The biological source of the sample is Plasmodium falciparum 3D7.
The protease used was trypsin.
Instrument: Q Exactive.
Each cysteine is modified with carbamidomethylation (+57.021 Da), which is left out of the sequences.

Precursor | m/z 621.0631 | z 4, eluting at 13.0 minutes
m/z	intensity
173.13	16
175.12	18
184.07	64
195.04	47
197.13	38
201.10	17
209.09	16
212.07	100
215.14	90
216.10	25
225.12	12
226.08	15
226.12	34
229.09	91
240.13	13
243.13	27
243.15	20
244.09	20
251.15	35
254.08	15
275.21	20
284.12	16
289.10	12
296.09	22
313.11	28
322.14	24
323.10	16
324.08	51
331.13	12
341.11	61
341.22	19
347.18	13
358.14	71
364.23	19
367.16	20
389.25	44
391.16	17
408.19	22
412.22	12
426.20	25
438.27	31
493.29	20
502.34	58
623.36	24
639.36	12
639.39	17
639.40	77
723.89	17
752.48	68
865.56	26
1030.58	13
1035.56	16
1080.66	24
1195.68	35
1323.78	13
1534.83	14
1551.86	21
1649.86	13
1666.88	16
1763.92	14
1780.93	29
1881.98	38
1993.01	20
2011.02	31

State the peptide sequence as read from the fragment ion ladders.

Taking the precursor at m/z 621.0631 with its charge of 4+, we get a neutral mass of 2480.223 Da.

y series, reading in from the C-terminus, initial value water plus a proton (19.018):
y2 275.21: +256.19 = a gap consistent with K + K
y3 389.25: +114.04 = N
y4 502.34: +113.09 = L/I
y5 639.39: +137.05 = H
y6 752.48: +113.09 = L/I
y7 865.56: +113.08 = L/I
y9 1080.66: +215.10 = a gap that may be N + T, or Q + S (this step gives no order)
y10 1195.68: +115.02 = D
y11 1323.78: +128.10 = K
y13 1551.86: +228.08 = a gap that may be M + P, or N + N (this step gives no order)
y14 1666.88: +115.02 = D
y15 1780.93: +114.05 = N
y16 1881.98: +101.05 = T
y17 2011.02: +129.04 = E
Whole peptide (MH+) minus the last y ion: 470.21 = a stretch that the mass alone does not identify

We read the b series from the N-terminus, starting from a proton (1.007):
b2 229.09: +228.08 = a gap that may be M + P, or N + N (this step gives no order)
b3 358.14: +129.05 = E

The complement of y 2011.02 lies 113.08 from b 358.14: L/I

That gives (228.08 Da)ELETND(228.08 Da)KD(215.10 Da)LLHLN(256.19 Da); these steps do not settle the rest. Any L could be I.

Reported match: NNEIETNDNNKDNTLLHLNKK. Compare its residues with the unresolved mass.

228.08: NN, 228.086 by calculation
228.08: NN, 228.086 by calculation
215.10: NT, 215.091 by calculation
256.19: KK, 256.190 by calculation
Calculated mass 2480.226 Da; observed 2480.223 Da.

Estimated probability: 0.99
Fragment ions:
m/z 197.13: int TL-H2O
m/z 201.10: a2
m/z 212.07: b2-NH3
m/z 215.14: int TL
m/z 216.10: int TN
m/z 225.12: int EI-H2O
m/z 226.08: int NE-H2O
m/z 229.09: b2
m/z 243.13: int EI
m/z 243.15: int NK
m/z 244.09: int NE
m/z 251.15: int LH
m/z 275.21: y2
m/z 313.11: int TND-H2O
m/z 331.13: int TND
m/z 341.11: b3-NH3
m/z 358.14: b3
m/z 364.23: int LLH
m/z 389.25: y3
m/z 493.29: int HLNK
m/z 502.34: y4
m/z 639.39: y5
m/z 752.48: y6
m/z 865.56: y7
m/z 1080.66: y9
m/z 1195.68: y10
m/z 1323.78: y11
m/z 1534.83: y13-NH3
m/z 1551.86: y13
m/z 1649.86: y14-NH3
m/z 1666.88: y14
m/z 1780.93: y15
m/z 1881.98: y16
m/z 1993.01: y17-H2O
m/z 2011.02: y17